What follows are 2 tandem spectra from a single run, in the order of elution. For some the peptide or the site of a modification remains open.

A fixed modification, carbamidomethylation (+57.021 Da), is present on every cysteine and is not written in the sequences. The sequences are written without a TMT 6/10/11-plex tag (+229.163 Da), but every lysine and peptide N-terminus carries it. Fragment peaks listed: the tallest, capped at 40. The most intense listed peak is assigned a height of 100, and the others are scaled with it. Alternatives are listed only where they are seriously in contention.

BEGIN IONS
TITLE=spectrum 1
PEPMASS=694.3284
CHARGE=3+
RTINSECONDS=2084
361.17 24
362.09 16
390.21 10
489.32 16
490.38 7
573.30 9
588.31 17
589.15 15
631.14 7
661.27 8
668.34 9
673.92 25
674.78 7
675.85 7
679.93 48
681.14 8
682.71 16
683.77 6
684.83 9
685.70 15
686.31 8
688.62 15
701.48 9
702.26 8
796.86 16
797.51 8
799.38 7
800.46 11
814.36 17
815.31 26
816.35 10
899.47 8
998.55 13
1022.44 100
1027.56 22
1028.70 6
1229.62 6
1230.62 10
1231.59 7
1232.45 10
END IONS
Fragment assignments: none
First choice: unknown
Precursor neutral mass: 2079.963 Da

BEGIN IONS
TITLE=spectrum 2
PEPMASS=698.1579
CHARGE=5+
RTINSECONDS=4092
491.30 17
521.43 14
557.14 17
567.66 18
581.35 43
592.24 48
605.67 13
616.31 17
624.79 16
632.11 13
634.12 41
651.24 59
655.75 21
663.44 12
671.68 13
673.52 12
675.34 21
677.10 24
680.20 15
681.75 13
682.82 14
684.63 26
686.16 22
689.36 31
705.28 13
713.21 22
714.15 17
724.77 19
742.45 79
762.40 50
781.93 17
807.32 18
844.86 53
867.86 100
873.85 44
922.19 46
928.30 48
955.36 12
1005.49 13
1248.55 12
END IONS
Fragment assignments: none
First choice: unassigned
Precursor neutral mass: 3485.753 Da

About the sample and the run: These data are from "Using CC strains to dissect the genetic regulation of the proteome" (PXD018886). The biological material was derived from Mus musculus. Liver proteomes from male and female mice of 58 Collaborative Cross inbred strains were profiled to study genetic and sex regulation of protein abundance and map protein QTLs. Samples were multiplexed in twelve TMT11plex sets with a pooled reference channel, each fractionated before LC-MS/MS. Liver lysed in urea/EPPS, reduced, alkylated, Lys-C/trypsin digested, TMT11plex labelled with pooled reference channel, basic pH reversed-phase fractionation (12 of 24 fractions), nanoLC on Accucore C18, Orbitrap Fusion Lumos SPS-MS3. Recorded for this sample: material: liver; strain: Collaborative Cross inbred strains (mixed); mixed: 10 Collaborative Cross mice of both sexes plus pooled reference channel. Proteins were digested with trypsin. Acquisition details: instrument Orbitrap Fusion Lumos, fragmentation CID. The fragment scans are low resolution (about ±0.5 m/z).